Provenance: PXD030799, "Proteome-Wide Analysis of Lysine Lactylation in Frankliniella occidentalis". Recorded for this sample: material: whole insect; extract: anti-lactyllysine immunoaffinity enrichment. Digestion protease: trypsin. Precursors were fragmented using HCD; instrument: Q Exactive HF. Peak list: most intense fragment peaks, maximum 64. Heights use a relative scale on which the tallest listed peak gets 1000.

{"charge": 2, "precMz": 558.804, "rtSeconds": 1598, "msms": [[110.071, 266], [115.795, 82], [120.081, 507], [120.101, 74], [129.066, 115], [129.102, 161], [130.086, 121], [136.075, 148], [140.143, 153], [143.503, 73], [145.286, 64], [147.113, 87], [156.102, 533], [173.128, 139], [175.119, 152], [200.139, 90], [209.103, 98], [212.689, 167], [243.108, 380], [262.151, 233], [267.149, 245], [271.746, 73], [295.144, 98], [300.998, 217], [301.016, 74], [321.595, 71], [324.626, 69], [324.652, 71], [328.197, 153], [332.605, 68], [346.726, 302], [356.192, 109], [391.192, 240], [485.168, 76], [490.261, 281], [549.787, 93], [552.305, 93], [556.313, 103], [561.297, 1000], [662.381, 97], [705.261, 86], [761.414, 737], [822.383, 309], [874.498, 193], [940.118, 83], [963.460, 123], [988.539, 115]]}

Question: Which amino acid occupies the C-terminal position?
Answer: The residue is arginine (R).

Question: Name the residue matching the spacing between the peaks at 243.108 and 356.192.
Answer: The match is leucine or isoleucine (L/I): gap 113.084, residue mass 113.084.

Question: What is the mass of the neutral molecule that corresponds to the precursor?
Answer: In daltons, 1115.593, from (m/z − 1.00728) × 2.

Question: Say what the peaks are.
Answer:
175.119	y1 +R
262.151	y2 +S
391.192	y3 +E
490.261	y4 +V
561.297	y5 +A
761.414	y6 +K[Lactyl]
874.498	y7 +L
988.539	y8 +N
129.066	b2 +GA
243.108	b3 +N
356.192	b4 +L
556.313	b5 +K[Lactyl]
328.197	a4

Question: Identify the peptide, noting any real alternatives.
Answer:
1. GANLK[Lactyl]AVESR, probability 90%